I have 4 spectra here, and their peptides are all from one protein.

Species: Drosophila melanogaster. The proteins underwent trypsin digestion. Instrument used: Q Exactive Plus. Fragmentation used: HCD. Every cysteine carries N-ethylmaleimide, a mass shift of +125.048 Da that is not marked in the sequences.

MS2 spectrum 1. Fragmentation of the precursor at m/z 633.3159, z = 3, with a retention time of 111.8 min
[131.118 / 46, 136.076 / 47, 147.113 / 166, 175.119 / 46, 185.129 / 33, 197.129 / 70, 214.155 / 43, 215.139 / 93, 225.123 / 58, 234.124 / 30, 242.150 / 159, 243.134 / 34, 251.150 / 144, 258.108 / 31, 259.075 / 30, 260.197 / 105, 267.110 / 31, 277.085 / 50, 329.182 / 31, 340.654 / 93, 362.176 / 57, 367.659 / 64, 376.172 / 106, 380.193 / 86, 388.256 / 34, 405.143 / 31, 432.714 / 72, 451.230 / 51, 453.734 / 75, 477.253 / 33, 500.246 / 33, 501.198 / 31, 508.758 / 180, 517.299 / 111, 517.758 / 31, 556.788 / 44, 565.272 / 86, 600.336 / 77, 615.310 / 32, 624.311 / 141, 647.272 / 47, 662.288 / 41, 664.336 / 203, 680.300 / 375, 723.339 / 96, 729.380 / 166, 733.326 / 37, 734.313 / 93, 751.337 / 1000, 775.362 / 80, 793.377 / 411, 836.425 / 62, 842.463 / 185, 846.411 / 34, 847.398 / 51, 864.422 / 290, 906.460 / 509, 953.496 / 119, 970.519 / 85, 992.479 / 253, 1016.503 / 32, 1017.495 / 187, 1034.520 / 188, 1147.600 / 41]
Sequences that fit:
1) LHEANDALQLEM(+15.99)EQLK - 99%
Annotated peaks: 147.11 (y1) | 185.13 (int AL) | 214.16 (int LQ-CO) | 215.14 (int LE-CO) | 225.12 (int LE-H2O) | 242.15 (int LQ) | 243.13 (int LE) | 251.15 (b2) | 258.11 (int EQ) | 259.08 (int EM(+15.99)-H2O) | 260.20 (y2) | 267.11 (int HE) | 277.09 (int EM(+15.99)) | 340.65 (b6++) | 367.66 (b7-NH3++) | 376.17 (b7++) | 380.19 (b3) | 388.26 (y3) | 405.14 (int M(+15.99)EQ) | 432.71 (b8++) | 451.23 (b4) | 453.73 (y7++) | 508.76 (y8-H2O++) | 517.30 (y4) | 517.76 (y8++) | 565.27 (b5) | 600.34 (y5-CH4SO) | 662.29 (b6-H2O) | 664.34 (y5) | 680.30 (b6) | 723.34 (a7) | 729.38 (y6-CH4SO) | 733.33 (b7-H2O) | 734.31 (b7-NH3) | 751.34 (b7) | 775.36 (y6-H2O) | 793.38 (y6) | 836.43 (a8) | 842.46 (y7-CH4SO) | 846.41 (b8-H2O) | 847.40 (b8-NH3) | 864.42 (b8) | 906.46 (y7) | 970.52 (y8-CH4SO) | 992.48 (b9) | 1016.50 (y8-H2O) | 1017.50 (y8-NH3) | 1034.52 (y8) | 1147.60 (y9)

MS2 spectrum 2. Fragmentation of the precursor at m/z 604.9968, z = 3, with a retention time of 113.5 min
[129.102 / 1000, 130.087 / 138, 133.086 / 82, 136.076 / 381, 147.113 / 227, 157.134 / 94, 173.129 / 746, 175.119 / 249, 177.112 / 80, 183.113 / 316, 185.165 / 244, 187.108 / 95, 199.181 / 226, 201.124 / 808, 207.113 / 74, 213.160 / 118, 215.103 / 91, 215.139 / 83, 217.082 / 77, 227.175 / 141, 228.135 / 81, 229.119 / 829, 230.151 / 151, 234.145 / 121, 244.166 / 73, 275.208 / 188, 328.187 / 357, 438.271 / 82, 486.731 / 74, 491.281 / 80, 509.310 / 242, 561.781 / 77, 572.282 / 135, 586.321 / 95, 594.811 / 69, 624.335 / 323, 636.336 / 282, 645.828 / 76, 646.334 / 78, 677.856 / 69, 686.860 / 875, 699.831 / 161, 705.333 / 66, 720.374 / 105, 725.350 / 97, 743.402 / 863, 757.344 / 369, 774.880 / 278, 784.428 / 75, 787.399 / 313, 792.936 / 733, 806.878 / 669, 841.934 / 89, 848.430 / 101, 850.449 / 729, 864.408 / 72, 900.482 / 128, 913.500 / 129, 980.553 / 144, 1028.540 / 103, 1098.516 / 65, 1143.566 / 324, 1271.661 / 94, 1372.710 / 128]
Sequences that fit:
1) LDVITKDQLYDAYKK - 99%
Annotated peaks: 129.10 (y1-H2O) | 130.09 (y1-NH3) | 136.08 (imm. Y) | 147.11 (y1) | 185.17 (int VI-CO) | 187.11 (int DV-CO) | 201.12 (a2) | 213.16 (int VI) | 215.10 (int DV) | 215.14 (int IT) | 229.12 (b2) | 230.15 (int TK) | 275.21 (y2) | 328.19 (b3) | 438.27 (y3) | 509.31 (y4) | 572.28 (y9++) | 586.32 (b10-H2O++) | 624.34 (y5) | 636.34 (y10++) | 677.86 (y11-H2O++) | 686.86 (y11++) | 743.40 (y12++) | 784.43 (y13-NH3++) | 787.40 (y6) | 792.94 (y13++) | 841.93 (y14-NH3++) | 850.45 (y14++) | 900.48 (y7) | 913.50 (b8) | 1028.54 (y8) | 1143.57 (y9) | 1271.66 (y10) | 1372.71 (y11)

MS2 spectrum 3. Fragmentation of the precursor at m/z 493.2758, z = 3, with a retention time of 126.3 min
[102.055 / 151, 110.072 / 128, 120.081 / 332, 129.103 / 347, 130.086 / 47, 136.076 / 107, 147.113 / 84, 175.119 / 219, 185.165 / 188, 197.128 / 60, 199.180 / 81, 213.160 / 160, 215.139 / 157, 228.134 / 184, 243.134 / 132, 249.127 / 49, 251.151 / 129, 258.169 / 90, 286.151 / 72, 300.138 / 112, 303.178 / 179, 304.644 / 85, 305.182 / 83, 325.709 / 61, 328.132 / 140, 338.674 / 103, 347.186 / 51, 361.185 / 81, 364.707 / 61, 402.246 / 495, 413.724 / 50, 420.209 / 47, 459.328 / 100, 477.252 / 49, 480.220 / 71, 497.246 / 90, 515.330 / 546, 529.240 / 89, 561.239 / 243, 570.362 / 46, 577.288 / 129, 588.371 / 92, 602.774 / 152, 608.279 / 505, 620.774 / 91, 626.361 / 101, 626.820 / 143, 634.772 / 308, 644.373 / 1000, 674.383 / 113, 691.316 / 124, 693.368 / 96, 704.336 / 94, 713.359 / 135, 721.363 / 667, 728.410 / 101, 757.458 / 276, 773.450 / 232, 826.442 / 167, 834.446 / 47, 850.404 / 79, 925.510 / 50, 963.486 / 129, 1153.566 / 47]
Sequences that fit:
1) LHNDQLLEIVQR - 99%
Annotated peaks: 102.06 (imm. E) | 110.07 (imm. H) | 175.12 (y1) | 185.17 (int IV-CO) | 213.16 (int IV) | 215.14 (int LE-CO) | 228.13 (int VQ) | 243.13 (int LE) | 251.15 (b2) | 258.17 (y4++) | 286.15 (y2-NH3) | 303.18 (y2) | 304.64 (b5++) | 347.19 (b3-H2O) | 361.19 (b6++) | 402.25 (y3) | 480.22 (b4) | 515.33 (y4) | 608.28 (b5) | 626.36 (y5-H2O) | 644.37 (y5) | 693.37 (a6) | 704.34 (b6-NH3) | 721.36 (b6) | 757.46 (y6) | 834.45 (b7) | 963.49 (b8)

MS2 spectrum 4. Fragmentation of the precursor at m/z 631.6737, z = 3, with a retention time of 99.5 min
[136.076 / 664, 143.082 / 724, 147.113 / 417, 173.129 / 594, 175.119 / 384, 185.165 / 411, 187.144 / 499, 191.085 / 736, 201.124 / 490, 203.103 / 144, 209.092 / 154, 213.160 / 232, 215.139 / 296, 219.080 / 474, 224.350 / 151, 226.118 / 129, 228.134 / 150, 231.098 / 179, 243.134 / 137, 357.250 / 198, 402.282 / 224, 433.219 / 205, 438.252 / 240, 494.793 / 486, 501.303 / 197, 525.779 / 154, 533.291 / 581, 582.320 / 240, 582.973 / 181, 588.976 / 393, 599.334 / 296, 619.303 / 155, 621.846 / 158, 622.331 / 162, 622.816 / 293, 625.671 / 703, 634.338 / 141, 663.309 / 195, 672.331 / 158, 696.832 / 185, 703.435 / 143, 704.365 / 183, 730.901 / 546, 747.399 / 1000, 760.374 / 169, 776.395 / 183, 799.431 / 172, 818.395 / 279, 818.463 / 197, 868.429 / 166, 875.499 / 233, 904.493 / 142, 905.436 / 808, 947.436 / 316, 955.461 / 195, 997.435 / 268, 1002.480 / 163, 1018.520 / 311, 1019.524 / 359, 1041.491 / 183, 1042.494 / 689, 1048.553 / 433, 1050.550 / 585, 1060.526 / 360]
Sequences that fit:
1) (-17.03)-QAIHTELELKDTEVRK - 99%
Annotated peaks: 147.11 (y1) | 402.28 (y3) | 433.22 (b4) | 438.25 (y7++) | 494.79 (y8++) | 533.29 (y13+++) | 622.82 (b11-NH3++) | 625.67 (precursor-H2O+++) | 663.31 (b6) | 730.90 (y12++) | 747.40 (y6) | 776.40 (b7) | 799.43 (y13++) | 875.50 (y7) | 905.44 (b8) | 1018.52 (b9) | 1019.52 (b9 M+1)

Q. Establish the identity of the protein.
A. Golgin-245 (Golgin245, Q9W1R3).

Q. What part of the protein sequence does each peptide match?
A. LDVITKDQLYDAYKK (140-154), QAIHTELELKDTEVRK (323-338), LHNDQLLEIVQR (641-652), LHEANDALQLEMEQLK (1074-1089).

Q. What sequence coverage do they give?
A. Covered: 59 of 1489 residues = 4%.